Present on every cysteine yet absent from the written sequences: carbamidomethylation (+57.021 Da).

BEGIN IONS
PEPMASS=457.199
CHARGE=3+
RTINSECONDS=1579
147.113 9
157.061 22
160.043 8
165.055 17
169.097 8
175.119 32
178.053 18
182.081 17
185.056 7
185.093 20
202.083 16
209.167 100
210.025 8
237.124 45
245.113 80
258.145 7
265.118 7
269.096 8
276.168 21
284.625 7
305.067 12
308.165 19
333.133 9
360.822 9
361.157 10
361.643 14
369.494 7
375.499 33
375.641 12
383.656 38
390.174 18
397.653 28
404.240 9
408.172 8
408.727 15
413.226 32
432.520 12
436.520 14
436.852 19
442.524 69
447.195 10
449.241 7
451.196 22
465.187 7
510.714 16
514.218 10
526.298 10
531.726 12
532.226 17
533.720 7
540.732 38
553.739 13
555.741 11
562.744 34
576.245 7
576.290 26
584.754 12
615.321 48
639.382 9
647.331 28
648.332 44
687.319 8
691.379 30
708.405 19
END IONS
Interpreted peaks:
- y1, 175.119
- y2, 276.168
- y3, 413.226
- y4, 576.290
- y9++, 584.754
- y9+++, 390.174
- b2, 202.083
- y9-NH3++, 576.245
- b2-NH3, 185.056
- precursor-H2O+++, 451.196
Candidates:
#1 SNPTLNEYHTR with a calcium ion in place of two protons (+37.947 Da); the site is not settled (prob. 0.40)
Precursor neutral mass: 1368.575 Da

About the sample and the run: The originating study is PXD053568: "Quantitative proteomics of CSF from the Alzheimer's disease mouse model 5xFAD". Source organism: Mus musculus. Recorded for this sample: material: cerebrospinal fluid. Digestion was done with trypsin. The mass spectrometer used was Q Exactive HF, with HCD as the fragmentation method.